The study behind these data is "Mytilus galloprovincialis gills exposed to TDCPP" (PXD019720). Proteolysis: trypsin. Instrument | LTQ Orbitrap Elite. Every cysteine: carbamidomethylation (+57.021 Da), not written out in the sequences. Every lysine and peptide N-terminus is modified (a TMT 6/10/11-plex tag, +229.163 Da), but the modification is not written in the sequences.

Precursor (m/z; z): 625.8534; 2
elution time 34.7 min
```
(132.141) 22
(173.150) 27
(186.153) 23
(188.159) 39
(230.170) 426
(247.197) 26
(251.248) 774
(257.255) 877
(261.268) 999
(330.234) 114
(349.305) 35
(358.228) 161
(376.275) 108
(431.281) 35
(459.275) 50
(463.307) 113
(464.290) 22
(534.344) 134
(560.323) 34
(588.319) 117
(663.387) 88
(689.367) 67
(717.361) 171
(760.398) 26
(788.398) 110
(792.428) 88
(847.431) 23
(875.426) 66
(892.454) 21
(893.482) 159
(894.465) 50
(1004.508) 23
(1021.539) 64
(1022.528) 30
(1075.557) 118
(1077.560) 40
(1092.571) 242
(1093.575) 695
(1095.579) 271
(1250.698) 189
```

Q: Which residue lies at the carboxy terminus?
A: K = lysine.

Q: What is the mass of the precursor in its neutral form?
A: 1249.692 Da, the result of (m/z minus 1.00728) times 2.

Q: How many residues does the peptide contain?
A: 7 residues.

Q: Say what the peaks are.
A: intact tag 230.170, precursor 1250.698, b4 717.361, b1 358.228, y6 893.482, y3 534.344, b3 588.319, a1 330.234, y2 463.307, b5 788.398, y1 376.275, y4 663.387, y5 792.428, a4 689.367, b6 875.426, b2 459.275, a2 431.281, a3 560.323, a5 760.398, a6 847.431

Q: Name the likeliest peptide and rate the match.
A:
* QTEEASK: 0.99